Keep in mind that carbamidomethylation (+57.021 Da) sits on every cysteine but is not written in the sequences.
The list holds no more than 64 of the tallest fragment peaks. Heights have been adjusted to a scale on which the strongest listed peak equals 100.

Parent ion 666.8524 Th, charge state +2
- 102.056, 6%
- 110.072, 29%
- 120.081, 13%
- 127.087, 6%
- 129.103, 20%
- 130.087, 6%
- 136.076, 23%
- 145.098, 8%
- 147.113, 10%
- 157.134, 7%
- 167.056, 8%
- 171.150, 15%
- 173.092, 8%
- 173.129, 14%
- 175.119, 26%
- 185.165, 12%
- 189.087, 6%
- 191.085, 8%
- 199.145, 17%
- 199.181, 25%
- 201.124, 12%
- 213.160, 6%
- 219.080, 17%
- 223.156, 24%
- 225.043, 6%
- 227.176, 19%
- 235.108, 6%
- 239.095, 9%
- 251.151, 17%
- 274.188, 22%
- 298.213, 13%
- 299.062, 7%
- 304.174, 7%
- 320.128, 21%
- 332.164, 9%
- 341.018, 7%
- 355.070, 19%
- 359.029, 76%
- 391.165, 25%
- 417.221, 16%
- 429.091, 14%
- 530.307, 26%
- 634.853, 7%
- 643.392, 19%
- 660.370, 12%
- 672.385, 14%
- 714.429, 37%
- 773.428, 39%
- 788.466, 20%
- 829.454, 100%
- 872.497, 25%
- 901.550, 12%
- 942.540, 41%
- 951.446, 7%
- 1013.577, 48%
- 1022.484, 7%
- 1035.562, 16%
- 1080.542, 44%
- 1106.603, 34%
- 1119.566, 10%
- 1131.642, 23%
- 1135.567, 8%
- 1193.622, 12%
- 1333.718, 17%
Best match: TAM(+15.99)AIDAIINQR, firm
Formula: C55H97N17O19S
Theoretical neutral mass: 1331.6867 Da
Bonds covered: 9 of 11
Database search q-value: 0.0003
Residues the ladder does not order: T1-A2, N10-Q11
Peak annotations:
- 102.056, 6% unassigned
- 110.072, 29% unassigned
- 120.081, 13% unassigned
- 127.087, 6% unassigned
- 129.103, 20% unassigned
- 130.087, 6% unassigned
- 136.076, 23% unassigned
- 145.098, 8% a2
- 147.113, 10% unassigned
- 157.134, 7% unassigned
- 167.056, 8% unassigned
- 171.150, 15% unassigned
- 173.092, 8% b2
- 173.129, 14% unassigned
- 175.119, 26% y1
- 185.165, 12% unassigned
- 189.087, 6% unassigned
- 191.085, 8% unassigned
- 199.145, 17% unassigned
- 199.181, 25% unassigned
- 201.124, 12% unassigned
- 213.160, 6% unassigned
- 219.080, 17% unassigned
- 223.156, 24% unassigned
- 225.043, 6% unassigned
- 227.176, 19% unassigned
- 235.108, 6% unassigned
- 239.095, 9% unassigned
- 251.151, 17% unassigned
- 274.188, 22% unassigned
- 298.213, 13% int. AII
- 299.062, 7% unassigned
- 304.174, 7% unassigned
- 320.128, 21% b3
- 332.164, 9% int. M(+15.99)AI
- 341.018, 7% unassigned
- 355.070, 19% unassigned
- 359.029, 76% unassigned
- 391.165, 25% b4
- 417.221, 16% y3
- 429.091, 14% unassigned
- 530.307, 26% y4
- 634.853, 7% precursor-CH4SO++
- 643.392, 19% y5
- 660.370, 12% unassigned
- 672.385, 14% unassigned
- 714.429, 37% y6
- 773.428, 39% unassigned
- 788.466, 20% unassigned
- 829.454, 100% y7
- 872.497, 25% unassigned
- 901.550, 12% unassigned
- 942.540, 41% y8
- 951.446, 7% unassigned
- 1013.577, 48% y9
- 1022.484, 7% unassigned
- 1035.562, 16% unassigned
- 1080.542, 44% unassigned
- 1106.603, 34% unassigned
- 1119.566, 10% unassigned
- 1131.642, 23% unassigned
- 1135.567, 8% unassigned
- 1193.622, 12% unassigned
- 1333.718, 17% unassigned

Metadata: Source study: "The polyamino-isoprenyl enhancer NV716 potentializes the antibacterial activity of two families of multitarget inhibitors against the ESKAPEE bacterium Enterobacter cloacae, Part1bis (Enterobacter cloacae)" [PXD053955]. Taxonomy: Enterobacter cloacae. The sample: strain: ATCC 23355; material: cell lysate; extract: streptavidin enrichment of click-labelled proteins. The digesting enzyme was trypsin. Spectra from Q Exactive Plus. Processing: isotope clusters collapsed and converted to charge 1; other peaks left as measured.